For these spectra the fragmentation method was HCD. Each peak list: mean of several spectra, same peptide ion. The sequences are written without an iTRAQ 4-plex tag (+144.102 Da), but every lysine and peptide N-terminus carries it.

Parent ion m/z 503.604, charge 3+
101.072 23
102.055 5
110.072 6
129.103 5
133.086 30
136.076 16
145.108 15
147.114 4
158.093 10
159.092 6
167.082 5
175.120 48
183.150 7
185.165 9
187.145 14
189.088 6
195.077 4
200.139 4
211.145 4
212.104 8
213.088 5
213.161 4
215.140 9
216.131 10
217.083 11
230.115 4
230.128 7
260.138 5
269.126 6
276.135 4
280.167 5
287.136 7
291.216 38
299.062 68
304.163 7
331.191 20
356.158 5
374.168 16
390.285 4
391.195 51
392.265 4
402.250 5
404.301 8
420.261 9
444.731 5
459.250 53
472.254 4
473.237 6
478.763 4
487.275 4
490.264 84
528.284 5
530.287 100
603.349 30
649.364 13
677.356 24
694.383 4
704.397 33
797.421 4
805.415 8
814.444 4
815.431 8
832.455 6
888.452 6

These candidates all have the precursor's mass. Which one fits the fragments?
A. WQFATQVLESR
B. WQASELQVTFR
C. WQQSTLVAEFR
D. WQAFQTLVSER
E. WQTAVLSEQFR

Choice D, WQAFQTLVSER.

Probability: 99%
Assigned peaks:
imm Q	101.07
imm E	102.06
tag ion	145.11
y1-NH3	158.09
imm W	159.09
y1	175.12
internal LV-CO	185.17
internal TL-CO	187.15
internal SE-CO	189.09
internal QT-H2O	212.10
internal LV	213.16
internal TL	215.14
internal SE	217.08
internal QT	230.12
internal FQ	276.14
y2-NH3	287.14
y2	304.16
b1	331.19
y3-NH3	374.17
y3	391.20
b2	459.25
y4-H2O	472.25
y4-NH3	473.24
y4	490.26
b3	530.29
y5	603.35
a4	649.36
b4	677.36
y6	704.40
b5	805.42
y7-H2O	814.44
y7-NH3	815.43
y7	832.46
b6-H2O	888.45